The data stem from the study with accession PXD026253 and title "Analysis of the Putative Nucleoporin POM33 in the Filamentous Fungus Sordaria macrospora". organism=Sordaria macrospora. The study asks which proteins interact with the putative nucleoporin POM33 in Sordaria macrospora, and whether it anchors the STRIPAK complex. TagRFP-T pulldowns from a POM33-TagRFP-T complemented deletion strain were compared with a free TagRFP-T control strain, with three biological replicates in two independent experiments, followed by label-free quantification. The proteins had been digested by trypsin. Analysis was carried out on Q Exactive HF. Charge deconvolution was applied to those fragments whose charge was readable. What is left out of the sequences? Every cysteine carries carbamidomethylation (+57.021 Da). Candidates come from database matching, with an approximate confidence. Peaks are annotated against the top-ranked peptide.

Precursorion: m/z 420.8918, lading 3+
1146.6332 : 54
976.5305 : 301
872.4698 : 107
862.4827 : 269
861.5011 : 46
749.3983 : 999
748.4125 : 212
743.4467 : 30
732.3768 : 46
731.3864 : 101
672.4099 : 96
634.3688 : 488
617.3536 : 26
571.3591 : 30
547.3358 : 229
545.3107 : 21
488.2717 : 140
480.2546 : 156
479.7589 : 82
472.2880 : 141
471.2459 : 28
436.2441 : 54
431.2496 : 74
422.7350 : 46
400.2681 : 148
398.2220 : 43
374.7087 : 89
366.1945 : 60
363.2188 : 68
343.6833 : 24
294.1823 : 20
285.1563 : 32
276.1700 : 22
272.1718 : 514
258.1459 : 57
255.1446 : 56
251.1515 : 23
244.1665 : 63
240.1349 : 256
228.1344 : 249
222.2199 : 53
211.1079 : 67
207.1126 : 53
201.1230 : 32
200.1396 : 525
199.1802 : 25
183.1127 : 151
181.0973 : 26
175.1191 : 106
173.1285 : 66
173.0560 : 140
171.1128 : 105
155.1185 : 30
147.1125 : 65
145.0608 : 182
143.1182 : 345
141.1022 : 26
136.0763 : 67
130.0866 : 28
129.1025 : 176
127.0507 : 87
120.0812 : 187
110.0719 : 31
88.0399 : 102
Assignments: {"175.1191": "y1", "272.1718": "y2", "400.2681": "y3", "547.3358": "y4", "634.3688": "y5", "748.4125": "y6", "374.7087": "y6^2", "861.5011": "y7", "431.2496": "y7^2", "488.2717": "y8^2", "173.0560": "b2", "255.1446": "y2-17", "731.3864": "y6-17", "366.1945": "y6-17^2", "422.7350": "y7-17^2", "479.7589": "y8-17^2", "88.0399": "a1", "145.0608": "a2", "258.1459": "a3", "285.1563": "int(GLN)", "120.0812": "immonium F"}
Candidate peptides:
* N[Deamidated]GLNLNSFKPR	0.85
* NGLN[Deamidated]LNSFKPR	0.05
These differ only in where the modification sits.
Calculated mass: 1259.6622 Da
Mass error: -6.9 ppm
Backbone bonds with an ion: 9 of 10
Protein: Amino acid permease/ SLC12A domain-containing protein (SMACR_07244, A0A8S8ZL25)
Protein's organism: Sordaria macrospora
Order not fixed by the main ion series: N1-G2